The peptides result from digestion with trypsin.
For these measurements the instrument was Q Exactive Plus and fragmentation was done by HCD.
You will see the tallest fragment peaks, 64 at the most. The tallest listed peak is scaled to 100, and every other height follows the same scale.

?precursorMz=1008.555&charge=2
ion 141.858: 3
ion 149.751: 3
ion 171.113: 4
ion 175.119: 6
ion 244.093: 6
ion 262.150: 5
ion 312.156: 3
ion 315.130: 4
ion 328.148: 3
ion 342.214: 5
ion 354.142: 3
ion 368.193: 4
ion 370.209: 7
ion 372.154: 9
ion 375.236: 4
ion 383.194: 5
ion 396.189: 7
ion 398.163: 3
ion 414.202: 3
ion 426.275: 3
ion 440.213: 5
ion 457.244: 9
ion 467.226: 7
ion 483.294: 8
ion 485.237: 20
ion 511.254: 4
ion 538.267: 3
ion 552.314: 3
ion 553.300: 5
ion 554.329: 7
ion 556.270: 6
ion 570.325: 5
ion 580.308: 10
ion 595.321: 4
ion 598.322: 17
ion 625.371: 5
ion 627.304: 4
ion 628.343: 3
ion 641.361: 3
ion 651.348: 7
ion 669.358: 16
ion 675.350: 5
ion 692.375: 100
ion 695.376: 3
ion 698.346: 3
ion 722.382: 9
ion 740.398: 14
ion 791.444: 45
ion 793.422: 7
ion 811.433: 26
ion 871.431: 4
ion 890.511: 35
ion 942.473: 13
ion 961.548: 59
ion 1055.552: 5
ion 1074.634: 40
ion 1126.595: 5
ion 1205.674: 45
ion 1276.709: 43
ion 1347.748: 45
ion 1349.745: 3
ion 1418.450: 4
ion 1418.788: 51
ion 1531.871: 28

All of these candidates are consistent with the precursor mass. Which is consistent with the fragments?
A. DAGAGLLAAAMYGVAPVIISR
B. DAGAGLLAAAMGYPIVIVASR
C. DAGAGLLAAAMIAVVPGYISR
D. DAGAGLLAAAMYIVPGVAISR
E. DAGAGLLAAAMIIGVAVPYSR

Candidate C. Matches among the b and y ions: 18 for A, 17 for B, 25 for C, 18 for D and 21 for E.

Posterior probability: 99%
Peak annotations: 171.113 GL internal, 175.119 y1, 244.093 b3, 262.150 y2, 315.130 b4, 354.142 b5-H2O, 372.154 b5, 375.236 y3, 457.244 a6, 467.226 b6-H2O, 485.237 b6, 570.325 a7, 580.308 b7-H2O, 595.321 y5, 598.322 b7, 641.361 a8, 651.348 b8-H2O, 669.358 b8, 675.350 y6-NH3, 692.375 y6, 722.382 b9-H2O, 740.398 b9, 791.444 y7, 793.422 b10-H2O, 811.433 b10, 890.511 y8, 942.473 b11, 961.548 y9, 1055.552 b12, 1074.634 y10, 1126.595 b13, 1205.674 y11, 1276.709 y12, 1347.748 y13, 1418.788 y14, 1531.871 y15